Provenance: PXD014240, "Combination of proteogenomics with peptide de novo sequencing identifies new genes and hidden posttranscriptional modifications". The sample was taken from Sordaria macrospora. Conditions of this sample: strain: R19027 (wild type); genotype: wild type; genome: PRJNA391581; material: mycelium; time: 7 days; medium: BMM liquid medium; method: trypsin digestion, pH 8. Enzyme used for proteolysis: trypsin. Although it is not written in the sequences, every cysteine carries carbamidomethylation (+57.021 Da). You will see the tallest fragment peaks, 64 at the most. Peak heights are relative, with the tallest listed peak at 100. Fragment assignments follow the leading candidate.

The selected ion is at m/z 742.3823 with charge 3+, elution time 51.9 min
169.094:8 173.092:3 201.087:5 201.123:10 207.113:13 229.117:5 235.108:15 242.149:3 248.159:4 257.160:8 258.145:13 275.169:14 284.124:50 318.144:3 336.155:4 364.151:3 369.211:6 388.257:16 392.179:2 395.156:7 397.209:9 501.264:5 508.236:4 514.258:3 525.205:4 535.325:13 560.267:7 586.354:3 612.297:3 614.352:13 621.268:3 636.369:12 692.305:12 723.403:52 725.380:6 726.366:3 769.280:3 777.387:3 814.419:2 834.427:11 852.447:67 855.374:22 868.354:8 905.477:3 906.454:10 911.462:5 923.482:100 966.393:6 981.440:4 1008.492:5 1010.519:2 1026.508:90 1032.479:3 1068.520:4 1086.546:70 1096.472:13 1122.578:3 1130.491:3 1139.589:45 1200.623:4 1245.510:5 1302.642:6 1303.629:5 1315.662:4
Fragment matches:
y2	275.169
y3	388.257
y4	535.325
y5	636.369
y6	723.403
y7	852.447
y8	923.482
y9	1086.546
b4	501.264
b5	614.352
b9	1026.508
b10	1139.589
b11	1302.642
y2-H2O	257.160
y2-NH3	258.145
y7-H2O	834.427
y8-H2O	905.477
y8-NH3	906.454
y9-H2O	1068.520
y16-H2O++	911.462
b3-NH3	369.211
b6-H2O	725.380
b6-NH3	726.366
b9-H2O	1008.492
b10-NH3	1122.578
a5	586.354
int. AE-CO	173.092
int. AE	201.087
int. DI-CO	201.123
int. YA-CO	207.113
int. DI	229.117
int. YA	235.108
int. LQ	242.149
int. PAD	284.124
int. STF-H2O	318.144
int. STF	336.155
int. YAE	364.151
int. DIY	392.179
int. PADI	397.209
int. PADIY	560.267
Best match: KKEDIEPADIYAESTFLQK
Reliability: 99%
Theoretical neutral mass: 2224.1263 Da
Bond coverage: 11 of 18
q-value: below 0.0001
Observed mass: 2224.125 Da